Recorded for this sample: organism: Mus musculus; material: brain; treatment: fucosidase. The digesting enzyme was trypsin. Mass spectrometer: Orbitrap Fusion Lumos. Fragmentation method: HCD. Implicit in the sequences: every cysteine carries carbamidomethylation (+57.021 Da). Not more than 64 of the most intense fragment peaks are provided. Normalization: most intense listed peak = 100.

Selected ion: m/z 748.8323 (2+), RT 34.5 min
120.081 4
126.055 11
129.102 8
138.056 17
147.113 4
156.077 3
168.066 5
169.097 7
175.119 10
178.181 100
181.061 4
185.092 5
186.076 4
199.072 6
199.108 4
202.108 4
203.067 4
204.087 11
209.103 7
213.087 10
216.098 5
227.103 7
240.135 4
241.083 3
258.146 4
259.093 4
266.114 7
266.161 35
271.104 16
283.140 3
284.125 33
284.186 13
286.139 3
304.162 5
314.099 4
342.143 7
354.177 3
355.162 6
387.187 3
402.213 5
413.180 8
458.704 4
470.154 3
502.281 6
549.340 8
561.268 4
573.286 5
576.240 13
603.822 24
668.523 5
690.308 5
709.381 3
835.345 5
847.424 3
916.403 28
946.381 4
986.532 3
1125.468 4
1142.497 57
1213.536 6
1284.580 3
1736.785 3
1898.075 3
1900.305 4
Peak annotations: {"175.119": "y1", "304.162": "y2", "561.268": "y4", "690.308": "y5", "916.403": "y7", "458.704": "y7^2", "1142.497": "y9", "1213.536": "y10", "1284.580": "y11", "213.087": "b2", "284.125": "b3", "355.162": "b4", "1125.468": "y9-17", "266.114": "b3-18", "185.092": "a2", "240.135": "internal PAA"}
Best hit: DPAAPEPEEQEER (99%)
PTMs: none; Elemental formula: C61H93N17O27; Mass error: +4.9 ppm; Bonds covered: 8 of 12; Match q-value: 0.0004; Residues whose order the peaks leave open: D1-P2, P5-E6, P7-E8, Q10-E11